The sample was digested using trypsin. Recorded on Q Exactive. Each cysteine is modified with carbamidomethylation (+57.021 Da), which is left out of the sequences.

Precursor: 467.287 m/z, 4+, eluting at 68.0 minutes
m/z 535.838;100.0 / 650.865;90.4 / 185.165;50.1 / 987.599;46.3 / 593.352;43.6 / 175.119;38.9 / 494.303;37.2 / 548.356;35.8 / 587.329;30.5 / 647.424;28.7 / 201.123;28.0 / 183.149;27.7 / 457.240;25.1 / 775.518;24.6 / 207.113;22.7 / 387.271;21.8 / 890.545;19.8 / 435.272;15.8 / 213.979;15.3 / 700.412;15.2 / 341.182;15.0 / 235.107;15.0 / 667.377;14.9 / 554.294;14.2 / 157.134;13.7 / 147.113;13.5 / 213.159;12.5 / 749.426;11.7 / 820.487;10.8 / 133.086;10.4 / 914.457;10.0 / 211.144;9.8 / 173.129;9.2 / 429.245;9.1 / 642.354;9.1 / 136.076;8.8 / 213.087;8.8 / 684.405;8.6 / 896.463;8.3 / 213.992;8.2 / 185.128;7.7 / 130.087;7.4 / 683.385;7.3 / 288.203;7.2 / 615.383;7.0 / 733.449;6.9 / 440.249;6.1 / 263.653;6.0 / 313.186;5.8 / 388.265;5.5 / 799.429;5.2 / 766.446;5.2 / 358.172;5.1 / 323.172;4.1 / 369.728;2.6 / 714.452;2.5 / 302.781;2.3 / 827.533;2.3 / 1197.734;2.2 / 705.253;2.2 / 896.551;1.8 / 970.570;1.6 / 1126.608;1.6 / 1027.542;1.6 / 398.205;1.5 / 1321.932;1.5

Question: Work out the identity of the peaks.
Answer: 175.12 [y1], 185.17 [a2], 213.16 [b2], 288.20 [y2], 341.18 [internal-PN(+0.98)K], 358.17 [internal-DGKG], 388.27 [y6++], 435.27 [y3], 440.25 [internal-PN(+0.98)KV], 494.30 [y8++], 548.36 [y4], 647.42 [y5], 749.43 [b8-NH3], 766.45 [b8], 775.52 [y6], 890.55 [y7], 970.57 [y8-NH3], 987.60 [y8], 1197.73 [y10]

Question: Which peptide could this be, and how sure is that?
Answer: LVDGKGVPIPN(+0.98)KVIFIR - confident, 99%

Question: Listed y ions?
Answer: y1, y2, y3, y4, y5, y6, y7, y8 and y10.

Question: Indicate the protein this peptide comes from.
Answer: Alpha-2-macroglobulin (A2M, P01023), residues 371 to 387.